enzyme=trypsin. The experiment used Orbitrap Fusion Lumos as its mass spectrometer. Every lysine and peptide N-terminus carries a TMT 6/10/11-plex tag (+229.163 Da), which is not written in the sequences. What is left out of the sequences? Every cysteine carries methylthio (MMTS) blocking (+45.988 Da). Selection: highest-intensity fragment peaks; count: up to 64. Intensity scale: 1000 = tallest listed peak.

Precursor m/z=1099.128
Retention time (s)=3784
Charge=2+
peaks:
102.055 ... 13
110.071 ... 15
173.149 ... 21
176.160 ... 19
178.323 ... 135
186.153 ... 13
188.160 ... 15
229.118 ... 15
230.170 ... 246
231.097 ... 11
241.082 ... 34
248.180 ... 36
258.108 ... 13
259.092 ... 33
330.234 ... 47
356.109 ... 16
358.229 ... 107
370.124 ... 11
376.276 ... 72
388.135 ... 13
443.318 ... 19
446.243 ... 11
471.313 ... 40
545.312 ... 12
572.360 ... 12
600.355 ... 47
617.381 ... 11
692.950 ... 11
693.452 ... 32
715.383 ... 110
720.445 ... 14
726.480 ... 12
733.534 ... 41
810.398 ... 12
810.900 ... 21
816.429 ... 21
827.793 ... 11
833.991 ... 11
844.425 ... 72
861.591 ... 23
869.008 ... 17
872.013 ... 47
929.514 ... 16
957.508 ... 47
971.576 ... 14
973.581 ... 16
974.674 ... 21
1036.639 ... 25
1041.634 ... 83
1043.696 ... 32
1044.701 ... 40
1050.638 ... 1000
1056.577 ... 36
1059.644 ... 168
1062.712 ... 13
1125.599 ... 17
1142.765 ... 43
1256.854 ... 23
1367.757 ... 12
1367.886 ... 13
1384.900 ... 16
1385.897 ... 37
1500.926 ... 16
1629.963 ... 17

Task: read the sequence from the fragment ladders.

The precursor, m/z 1099.128 with charge state 2+, has neutral mass 2196.241 Da.

From a start of water plus a proton (19.018), the y ions read from the C-terminal end:
y1 376.276: +357.258 = K(+229.16)
y2 733.534: +357.258 = K(+229.16)
y3 861.591: +128.057 = Q
y4 974.674: +113.083 = L/I
Difference between MH+ and the last y ion: 1222.57 = a gap of unknown composition

b series, N-terminal residue first, counted from a proton (1.007):
b1 358.229: +357.222 = Q with the terminal +229.16
b2 471.313: +113.084 = L/I
b3 600.355: +129.042 = E
b4 715.383: +115.028 = D
b5 844.425: +129.042 = E
b6 957.508: +113.083 = L/I
b7 1056.577: +99.069 = V

From b 1056.577, y 974.674 and the neutral mass: 167.00 = S(+79.97)

Answer: the peptide is QLEDELVS[Phospho]LQKK, with calculated mass 2196.238 Da. The ladders do not distinguish L from I.

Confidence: firm, 99%
Explained peaks: E immonium = 102.055, whole tag = 230.170, a1 = 330.234, b1 = 358.229, y1 = 376.276, a2 = 443.318, b2 = 471.313, a3 = 572.360, b3 = 600.355, y8-H3PO4++ = 692.950, b4 = 715.383, y2 = 733.534, a5 = 816.429, b5 = 844.425, y3 = 861.591, a6 = 929.514, b6 = 957.508, y4 = 974.674, y5-H3PO4 = 1043.696, y5-H3PO4 isotope = 1044.701, b7 = 1056.577, b8-H3PO4 = 1125.599, y6-H3PO4 = 1142.765, y8-H3PO4 = 1384.900